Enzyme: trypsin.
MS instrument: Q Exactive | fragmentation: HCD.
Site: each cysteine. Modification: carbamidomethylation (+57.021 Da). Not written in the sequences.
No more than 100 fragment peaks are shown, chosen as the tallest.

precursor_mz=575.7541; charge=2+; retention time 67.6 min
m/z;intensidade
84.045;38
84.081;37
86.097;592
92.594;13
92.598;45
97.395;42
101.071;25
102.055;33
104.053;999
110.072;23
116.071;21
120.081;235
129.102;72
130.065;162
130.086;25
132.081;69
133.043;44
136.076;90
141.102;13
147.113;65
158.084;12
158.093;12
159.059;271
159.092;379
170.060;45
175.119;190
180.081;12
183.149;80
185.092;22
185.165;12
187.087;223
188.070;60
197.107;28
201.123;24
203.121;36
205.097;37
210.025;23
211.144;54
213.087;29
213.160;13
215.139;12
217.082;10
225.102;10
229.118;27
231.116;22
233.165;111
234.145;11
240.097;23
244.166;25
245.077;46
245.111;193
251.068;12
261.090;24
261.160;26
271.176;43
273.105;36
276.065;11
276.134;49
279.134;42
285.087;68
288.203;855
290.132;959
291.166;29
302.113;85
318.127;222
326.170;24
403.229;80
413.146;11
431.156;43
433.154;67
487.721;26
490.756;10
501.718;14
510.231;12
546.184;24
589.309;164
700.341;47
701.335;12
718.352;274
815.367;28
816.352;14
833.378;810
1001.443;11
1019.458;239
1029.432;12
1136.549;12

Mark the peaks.
y(1) 175.119; y(2) 288.203; y(3) 403.229; y(4) 589.309; y(5) 718.352; y(6) 833.378; y(7) 1019.458; y(7)++ 510.231; b(2) 318.127; b(3) 433.154; y(1)-NH3 158.093; y(2)-NH3 271.176; y(5)-H2O 700.341; y(6)-H2O 815.367; y(6)-NH3 816.352; y(7)-H2O 1001.443; y(7)-NH3++ 501.718; a(2) 290.132; internal DL-CO 201.123; internal DE-CO 217.082; internal DL 229.118; internal DE 245.077; internal WD 302.113; internal WDE-H2O 413.146; internal WDE 431.156; internal DEWD 546.184; Imm-E-H2O 84.045; Imm-L/I 86.097; Imm-E 102.055; Imm-M 104.053; Imm-W 159.092

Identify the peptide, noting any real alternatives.
MWDEWDLR 99%

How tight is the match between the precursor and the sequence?
A theoretical m/z of 575.7529 puts the error at +2.0 ppm.

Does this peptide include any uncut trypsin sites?
The peptide contains none.

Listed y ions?
y1, y2, y3, y4, y5, y6 and y7.